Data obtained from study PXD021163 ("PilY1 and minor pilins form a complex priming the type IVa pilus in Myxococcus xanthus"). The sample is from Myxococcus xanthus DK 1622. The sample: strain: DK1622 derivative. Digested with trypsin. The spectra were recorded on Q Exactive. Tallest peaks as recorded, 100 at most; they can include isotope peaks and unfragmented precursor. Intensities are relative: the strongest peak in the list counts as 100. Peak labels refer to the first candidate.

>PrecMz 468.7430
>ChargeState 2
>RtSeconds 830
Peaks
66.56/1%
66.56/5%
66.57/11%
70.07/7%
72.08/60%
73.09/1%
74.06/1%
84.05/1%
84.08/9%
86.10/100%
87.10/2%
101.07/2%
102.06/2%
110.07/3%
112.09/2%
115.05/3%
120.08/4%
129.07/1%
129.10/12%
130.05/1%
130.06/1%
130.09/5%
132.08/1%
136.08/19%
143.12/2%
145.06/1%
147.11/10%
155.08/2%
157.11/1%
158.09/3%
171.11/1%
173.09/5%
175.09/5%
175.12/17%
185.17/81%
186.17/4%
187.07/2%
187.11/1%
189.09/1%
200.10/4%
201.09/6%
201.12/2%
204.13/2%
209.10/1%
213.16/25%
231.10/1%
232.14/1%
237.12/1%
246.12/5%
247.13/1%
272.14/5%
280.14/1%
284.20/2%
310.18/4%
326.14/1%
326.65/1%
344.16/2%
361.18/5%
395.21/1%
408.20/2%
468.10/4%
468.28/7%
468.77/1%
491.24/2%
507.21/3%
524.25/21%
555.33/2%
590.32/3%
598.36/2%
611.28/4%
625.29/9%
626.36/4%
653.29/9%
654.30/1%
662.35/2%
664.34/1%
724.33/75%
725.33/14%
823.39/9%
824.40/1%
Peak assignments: 175.12 y1+ | 361.18 y3+ | 524.25 y4+ | 653.29 y5+ | 724.33 y6+ | 823.39 y7+ | 213.16 b2+ | 284.20 b3+ | 157.11 y1-H2O+ | 158.09 y1-NH3+ | 344.16 y3-NH3+ | 185.17 a2+ | 143.12 internal VA-CO | 171.11 internal VA | 173.09 internal AE-CO | 187.07 internal GE | 201.09 internal AE | 72.08 imm V | 84.05 imm E-H2O | 86.10 imm L/I | 102.06 imm E | 112.09 imm R-NH3 | 136.08 imm Y | 73.09 imm V isotope | 87.10 imm L/I isotope | 186.17 a2+ isotope | 654.30 y5+ isotope | 725.33 y6+ isotope | 824.40 y7+ isotope
Leading candidate: LVAEYGER
How sure: 0.99
Chemical formula: C41H65N11O14; Calculated mass: 935.4712 Da; Matched intensity: 74%; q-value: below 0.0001; Species: Myxococcus xanthus; Precursor neutral mass: 935.471 Da